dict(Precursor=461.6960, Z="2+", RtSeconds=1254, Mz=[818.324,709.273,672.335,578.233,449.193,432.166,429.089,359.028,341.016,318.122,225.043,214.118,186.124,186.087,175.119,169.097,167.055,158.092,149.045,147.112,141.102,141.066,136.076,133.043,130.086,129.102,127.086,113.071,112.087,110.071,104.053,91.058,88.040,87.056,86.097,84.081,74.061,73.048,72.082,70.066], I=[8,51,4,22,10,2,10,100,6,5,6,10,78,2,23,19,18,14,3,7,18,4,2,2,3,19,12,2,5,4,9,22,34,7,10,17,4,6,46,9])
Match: NVMENC[Carbamidomethyl]R (0.98)
Modifications: carbamidomethylation on C6 | Monoisotopic mass: 921.3797 Da | Mass error: -2.4 ppm | Intensity explained: 45% | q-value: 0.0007 | Neutral mass: 921.377 Da
Peak labels: 186.124 [a(2)], 709.273 [y(5)], 72.082 [V immonium], 175.119 [y(1)], 578.233 [y(4)], 158.092 [y(1)-NH3], 214.118 [b(2)], 449.193 [y(3)], 104.053 [M immonium], 87.056 [a(1)], 112.087 [R-NH3 immonium], 318.122 [y(2)-NH3], 432.166 [y(3)-NH3], 133.043 [C(cam) immonium]

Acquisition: Biological source: Arabidopsis thaliana. Recorded for this sample: strain: Col-0; material: roots; treatment: naphthyl acetic acid; dose: 5 µM; time: 3 days after treatment (17 days growth); medium: 0.3x Murashige and Skoog, 1% sucrose, liquid; extract: anti-GFP co-immunoprecipitation of crosslinked microsomes. Cleaved with trypsin. The instrument in this experiment was Q Exactive.